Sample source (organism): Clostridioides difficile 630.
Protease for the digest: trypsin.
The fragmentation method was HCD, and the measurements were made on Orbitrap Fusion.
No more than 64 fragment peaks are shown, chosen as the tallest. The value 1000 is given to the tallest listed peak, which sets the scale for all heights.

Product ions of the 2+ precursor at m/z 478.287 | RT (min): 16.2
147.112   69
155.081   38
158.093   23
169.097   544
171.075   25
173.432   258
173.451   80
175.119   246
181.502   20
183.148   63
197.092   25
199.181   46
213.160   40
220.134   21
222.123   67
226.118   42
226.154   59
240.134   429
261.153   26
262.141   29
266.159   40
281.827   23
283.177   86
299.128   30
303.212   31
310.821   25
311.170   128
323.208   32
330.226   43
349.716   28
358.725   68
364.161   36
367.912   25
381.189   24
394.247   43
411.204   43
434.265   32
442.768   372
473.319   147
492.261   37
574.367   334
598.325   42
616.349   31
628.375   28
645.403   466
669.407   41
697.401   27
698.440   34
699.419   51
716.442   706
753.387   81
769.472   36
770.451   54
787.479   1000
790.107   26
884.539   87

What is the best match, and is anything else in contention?
* APAAATGIKR | 99%

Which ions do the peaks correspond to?
y1-NH3 at 158.093; b2 at 169.097; y1 at 175.119; b3-H2O at 222.123; b3 at 240.134; a4 at 283.177; y2 at 303.212; b4 at 311.170; y6^2+ at 323.208; y7-H2O^2+ at 349.716; y7^2+ at 358.725; y8^2+ at 394.247; y9^2+ at 442.768; y4 at 473.319; y5 at 574.367; y6-NH3 at 628.375; y6 at 645.403; y7-NH3 at 699.419; y7 at 716.442; y8-H2O at 769.472; y8-NH3 at 770.451; y8 at 787.479; y9 at 884.539

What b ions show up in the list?
b2, b3 and b4.